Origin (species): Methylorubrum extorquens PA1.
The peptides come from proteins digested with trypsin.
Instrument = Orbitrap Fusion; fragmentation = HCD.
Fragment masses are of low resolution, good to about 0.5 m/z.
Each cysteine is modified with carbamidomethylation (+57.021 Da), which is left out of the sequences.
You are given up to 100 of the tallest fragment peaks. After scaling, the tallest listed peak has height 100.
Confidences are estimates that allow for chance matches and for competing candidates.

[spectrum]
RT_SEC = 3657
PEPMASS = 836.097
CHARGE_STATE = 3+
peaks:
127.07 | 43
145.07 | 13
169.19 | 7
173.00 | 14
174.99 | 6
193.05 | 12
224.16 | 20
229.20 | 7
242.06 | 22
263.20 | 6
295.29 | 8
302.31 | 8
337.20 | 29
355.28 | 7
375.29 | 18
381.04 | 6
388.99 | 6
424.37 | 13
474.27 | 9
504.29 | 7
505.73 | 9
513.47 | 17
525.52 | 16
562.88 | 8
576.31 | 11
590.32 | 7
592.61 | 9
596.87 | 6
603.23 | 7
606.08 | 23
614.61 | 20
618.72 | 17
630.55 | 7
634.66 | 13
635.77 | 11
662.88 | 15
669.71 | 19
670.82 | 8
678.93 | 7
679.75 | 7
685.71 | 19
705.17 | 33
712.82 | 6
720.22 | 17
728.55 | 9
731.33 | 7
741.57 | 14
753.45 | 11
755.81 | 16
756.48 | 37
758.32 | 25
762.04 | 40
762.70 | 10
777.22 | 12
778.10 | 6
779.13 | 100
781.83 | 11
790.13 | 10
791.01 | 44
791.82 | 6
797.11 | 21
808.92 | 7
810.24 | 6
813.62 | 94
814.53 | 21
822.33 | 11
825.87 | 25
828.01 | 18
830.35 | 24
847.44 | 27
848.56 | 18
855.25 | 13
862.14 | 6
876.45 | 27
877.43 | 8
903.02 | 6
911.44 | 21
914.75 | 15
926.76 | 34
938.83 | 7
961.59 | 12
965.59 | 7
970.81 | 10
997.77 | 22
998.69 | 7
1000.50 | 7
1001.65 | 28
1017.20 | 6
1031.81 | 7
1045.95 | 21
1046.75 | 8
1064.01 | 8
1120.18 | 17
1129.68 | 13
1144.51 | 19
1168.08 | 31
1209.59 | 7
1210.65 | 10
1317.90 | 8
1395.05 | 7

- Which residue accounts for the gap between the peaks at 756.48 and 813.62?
  A residue mass of 57.02, that of glycine (G), matches the observed gap of 57.14.

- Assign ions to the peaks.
  m/z 513.47: y4
m/z 614.61: y5
m/z 685.71: y6
m/z 756.48: y7
m/z 813.62: y8
m/z 926.76: y9
m/z 592.61: y12^2
m/z 1017.20: y19^2
m/z 1045.95: y20^2
m/z 1168.08: y22^2
m/z 779.13: y22^3
m/z 474.27: b5
m/z 1210.65: b11
m/z 606.08: b11^2
m/z 720.22: b13^2
m/z 755.81: b14^2
m/z 791.01: b15^2
m/z 847.44: b16^2
m/z 997.77: y10 or b20^2
m/z 830.35: parent-H2O^3
m/z 814.53: y8+i

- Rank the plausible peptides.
  1. TAPFGDQERAHLDAALGAATPIQR: 99%

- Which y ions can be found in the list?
  y4, y5, y6, y7, y8, y9, y12, y19, y20 and y22.

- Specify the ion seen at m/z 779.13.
  That peak, m/z 779.13, is y22^3: the last 22 residues (PFGDQERAHLDAALGAATPIQR), charge 3+.

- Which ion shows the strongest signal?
  Peak m/z 779.13 -> y22^3: the last 22 residues (PFGDQERAHLDAALGAATPIQR), charge 3+.